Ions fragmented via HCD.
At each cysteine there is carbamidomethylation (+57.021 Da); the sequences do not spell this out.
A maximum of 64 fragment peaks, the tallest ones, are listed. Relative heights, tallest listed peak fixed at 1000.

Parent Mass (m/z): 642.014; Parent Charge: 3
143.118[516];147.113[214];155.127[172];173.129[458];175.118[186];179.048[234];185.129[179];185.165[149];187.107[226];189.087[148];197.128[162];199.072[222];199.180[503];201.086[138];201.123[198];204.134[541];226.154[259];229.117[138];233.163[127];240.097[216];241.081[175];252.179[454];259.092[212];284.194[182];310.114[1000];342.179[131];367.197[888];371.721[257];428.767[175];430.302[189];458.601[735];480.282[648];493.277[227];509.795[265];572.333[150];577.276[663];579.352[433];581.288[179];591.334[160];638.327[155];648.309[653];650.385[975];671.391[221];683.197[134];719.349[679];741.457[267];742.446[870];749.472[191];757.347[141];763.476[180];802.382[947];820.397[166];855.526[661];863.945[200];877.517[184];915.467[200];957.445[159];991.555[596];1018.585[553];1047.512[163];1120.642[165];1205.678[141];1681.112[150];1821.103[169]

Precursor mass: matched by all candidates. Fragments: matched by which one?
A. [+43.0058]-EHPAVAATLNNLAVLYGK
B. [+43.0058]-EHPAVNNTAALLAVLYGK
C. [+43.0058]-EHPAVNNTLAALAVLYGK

Candidate A: [+43.0058]-EHPAVAATLNNLAVLYGK. Looking at matched b and y ions, we get 17 for A, 10 for B and 10 for C.

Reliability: 0.99
Fragment ions:
147.113,y1
185.129,internal LA
187.107,y2-NH3
204.134,y2
284.194,internal LAV
310.114,b2
342.179,internal LNN
367.197,y3
480.282,y4
577.276,b5
579.352,y5
581.288,b11++
648.309,b6
650.385,y6
719.349,b7
763.476,y7
802.382,b8-H2O
820.397,b8
877.517,y8
915.467,b9-H2O
991.555,y9
1047.512,b10
1205.678,y11